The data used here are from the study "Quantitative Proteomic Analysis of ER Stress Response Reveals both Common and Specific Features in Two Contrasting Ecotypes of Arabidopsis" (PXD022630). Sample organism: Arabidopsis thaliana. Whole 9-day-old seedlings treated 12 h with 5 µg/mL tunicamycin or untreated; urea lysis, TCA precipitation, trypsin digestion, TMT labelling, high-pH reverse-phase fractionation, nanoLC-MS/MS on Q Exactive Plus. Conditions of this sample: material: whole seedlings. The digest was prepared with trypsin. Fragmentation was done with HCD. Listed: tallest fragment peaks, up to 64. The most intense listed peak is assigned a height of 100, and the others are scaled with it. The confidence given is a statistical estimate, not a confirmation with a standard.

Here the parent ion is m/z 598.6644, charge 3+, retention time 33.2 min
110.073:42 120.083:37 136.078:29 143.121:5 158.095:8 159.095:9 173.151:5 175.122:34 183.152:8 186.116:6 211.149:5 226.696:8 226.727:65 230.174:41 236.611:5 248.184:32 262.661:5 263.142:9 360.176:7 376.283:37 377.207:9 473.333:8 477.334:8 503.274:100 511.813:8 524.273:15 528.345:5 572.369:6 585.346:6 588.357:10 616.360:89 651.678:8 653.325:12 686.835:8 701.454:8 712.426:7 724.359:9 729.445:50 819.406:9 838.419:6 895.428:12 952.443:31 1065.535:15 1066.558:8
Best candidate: (tmt)-GTDIILGGNAEFMAR
Chance of being right: 0.99
Close rivals: none in contention
Chemical formula: C75[13C]4H129N20[15N]O24S; Error: +20.6 ppm; Cleavages seen: 11 of 14; Order taken from the database: G1-D3, M13-A14
Fragment matches: y(1) = 175.12, y(3) = 377.21, y(4) = 524.27, y(5) = 653.33, y(6) = 724.36, y(7) = 838.42, y(8) = 895.43, y(9) = 952.44, y(10) = 1065.54, b(3) = 503.27, b(4) = 616.36, b(5) = 729.45, y(1)-NH3 = 158.10, y(3)-NH3 = 360.18, a(4) = 588.36, a(5) = 701.45, immonium F = 120.08, cleaved tag = 230.17